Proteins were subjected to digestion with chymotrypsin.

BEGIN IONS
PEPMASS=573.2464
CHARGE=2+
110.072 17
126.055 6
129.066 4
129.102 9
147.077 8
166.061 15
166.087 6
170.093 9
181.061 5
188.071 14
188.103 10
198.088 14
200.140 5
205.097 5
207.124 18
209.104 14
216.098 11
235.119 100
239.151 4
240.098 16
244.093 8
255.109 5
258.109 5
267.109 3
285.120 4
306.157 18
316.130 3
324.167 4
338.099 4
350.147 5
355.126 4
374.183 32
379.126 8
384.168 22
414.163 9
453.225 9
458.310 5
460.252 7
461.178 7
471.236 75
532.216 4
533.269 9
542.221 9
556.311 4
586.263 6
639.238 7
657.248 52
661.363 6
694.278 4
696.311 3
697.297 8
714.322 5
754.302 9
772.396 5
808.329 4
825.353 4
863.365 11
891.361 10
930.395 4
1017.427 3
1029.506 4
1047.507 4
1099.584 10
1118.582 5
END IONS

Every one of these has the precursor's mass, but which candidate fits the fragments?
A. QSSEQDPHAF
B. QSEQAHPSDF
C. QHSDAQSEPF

Result: A, QSSEQDPHAF.

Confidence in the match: 99%
Labelled peaks:
- 166.087: y(1) +F
- 374.183: y(3) +HA
- 471.236: y(4) +P
- 586.263: y(5) +D
- 714.322: y(6) +Q
- 930.395: y(8) +SE
- 1017.427: y(9) +S
- 216.098: b(2) +QS
- 453.225: y(4)-H2O
- 696.311: y(6)-H2O
- 697.297: y(6)-NH3
- 825.353: y(7)-H2O
- 198.088: b(2)-H2O
- 285.120: b(3)-H2O
- 414.163: b(4)-H2O
- 542.221: b(5)-H2O
- 657.248: b(6)-H2O
- 754.302: b(7)-H2O
- 891.361: b(8)-H2O
- 188.103: a(2)
- 207.124: int(PH-CO)
- 209.104: int(HA)
- 235.119: int(PH)
- 240.098: int(EQ-H2O)
- 244.093: int(QD)
- 258.109: int(EQ)
- 306.157: int(PHA)
- 350.147: int(DPH)
- 110.072: immonium H